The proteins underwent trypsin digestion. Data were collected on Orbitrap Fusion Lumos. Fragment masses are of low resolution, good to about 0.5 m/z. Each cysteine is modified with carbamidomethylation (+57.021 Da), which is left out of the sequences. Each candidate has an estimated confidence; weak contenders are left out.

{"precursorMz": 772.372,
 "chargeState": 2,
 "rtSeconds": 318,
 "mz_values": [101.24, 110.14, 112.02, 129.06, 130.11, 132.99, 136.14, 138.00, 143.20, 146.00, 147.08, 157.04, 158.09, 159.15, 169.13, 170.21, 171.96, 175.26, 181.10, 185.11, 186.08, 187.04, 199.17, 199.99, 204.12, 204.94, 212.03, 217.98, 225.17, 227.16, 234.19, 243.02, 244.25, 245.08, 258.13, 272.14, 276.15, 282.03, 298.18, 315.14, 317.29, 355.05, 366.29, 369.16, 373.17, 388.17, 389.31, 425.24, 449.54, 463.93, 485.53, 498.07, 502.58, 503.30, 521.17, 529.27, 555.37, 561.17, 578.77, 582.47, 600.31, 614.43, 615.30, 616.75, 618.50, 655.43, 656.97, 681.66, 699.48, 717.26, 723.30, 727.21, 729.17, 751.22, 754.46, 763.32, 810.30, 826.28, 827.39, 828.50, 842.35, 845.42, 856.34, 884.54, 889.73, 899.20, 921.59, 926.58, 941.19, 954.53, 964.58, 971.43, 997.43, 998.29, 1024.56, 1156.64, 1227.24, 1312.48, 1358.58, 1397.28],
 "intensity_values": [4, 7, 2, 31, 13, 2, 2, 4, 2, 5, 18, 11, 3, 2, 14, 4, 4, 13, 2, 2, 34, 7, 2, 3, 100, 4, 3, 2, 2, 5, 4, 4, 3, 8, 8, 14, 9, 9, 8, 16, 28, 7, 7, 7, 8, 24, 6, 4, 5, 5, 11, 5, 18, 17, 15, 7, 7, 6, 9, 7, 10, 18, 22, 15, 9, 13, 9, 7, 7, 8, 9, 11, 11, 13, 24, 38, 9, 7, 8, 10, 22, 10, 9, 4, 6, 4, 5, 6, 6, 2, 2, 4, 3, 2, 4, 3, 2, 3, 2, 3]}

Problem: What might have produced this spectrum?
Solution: GQEPSRGDVDDALGK (99%)

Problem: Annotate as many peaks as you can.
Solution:
147.08	y1
204.12	y2
317.29	y3
388.17	y4
503.30	y5
618.50	y6
615.30	y12^2
1358.58	y13
186.08	b2
315.14	b3
655.43	b6
827.39	b8
926.58	b9
578.77	b11^2
614.43	b12^2
129.06	y1-18
600.31	y6-18
169.13	b2-17
298.18	b3-17
810.30	b8-17
763.32	p-18^2
389.31	y4+i

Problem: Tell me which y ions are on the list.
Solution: y1, y2, y3, y4, y5, y6, y12 and y13.